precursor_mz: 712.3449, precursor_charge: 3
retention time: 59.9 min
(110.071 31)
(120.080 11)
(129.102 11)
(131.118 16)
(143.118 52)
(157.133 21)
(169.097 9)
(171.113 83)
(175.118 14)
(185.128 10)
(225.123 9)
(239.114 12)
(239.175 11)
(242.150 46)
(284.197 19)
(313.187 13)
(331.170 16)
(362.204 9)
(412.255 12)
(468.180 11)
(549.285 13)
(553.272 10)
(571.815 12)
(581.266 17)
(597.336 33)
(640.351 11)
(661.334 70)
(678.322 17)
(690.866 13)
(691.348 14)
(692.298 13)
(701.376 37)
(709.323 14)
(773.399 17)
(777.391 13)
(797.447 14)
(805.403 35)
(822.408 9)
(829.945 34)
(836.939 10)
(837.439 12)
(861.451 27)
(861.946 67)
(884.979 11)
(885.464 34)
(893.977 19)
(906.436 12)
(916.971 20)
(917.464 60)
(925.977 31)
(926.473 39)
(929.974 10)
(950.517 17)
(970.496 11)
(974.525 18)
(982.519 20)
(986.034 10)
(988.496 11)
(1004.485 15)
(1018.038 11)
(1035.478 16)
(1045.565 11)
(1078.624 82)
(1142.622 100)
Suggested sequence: M(+15.99)EWWNRLVTSDPEINTK
Est. probability: 90%
Explained intensity: 8%; Bond coverage: 5 of 16; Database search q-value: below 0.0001; Protein's organism: Mus musculus; Order taken from the database: M1-E2, W4-V8, T9-D11, P12-I14, N15-K17
Peak assignments:
y(3) 362.204
y(6) 701.376
y(9) 1004.485
y(14)++ 836.939
y(15)++ 929.974
y(1)-H2O 129.102
b(11)-NH3++ 709.323
y(14)++ iso1 837.439

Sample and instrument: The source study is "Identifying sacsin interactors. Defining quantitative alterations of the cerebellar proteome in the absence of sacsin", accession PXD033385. Organisms in this study: Homo sapiens and Mus musculus. Recorded for this sample: strain: C57BL/6; material: cerebellum; genotype: wild type; extract: whole tissue lysate (8 M urea); method: Orbitrap Exploris 480. The proteins had been digested by trypsin. Ions fragmented via HCD.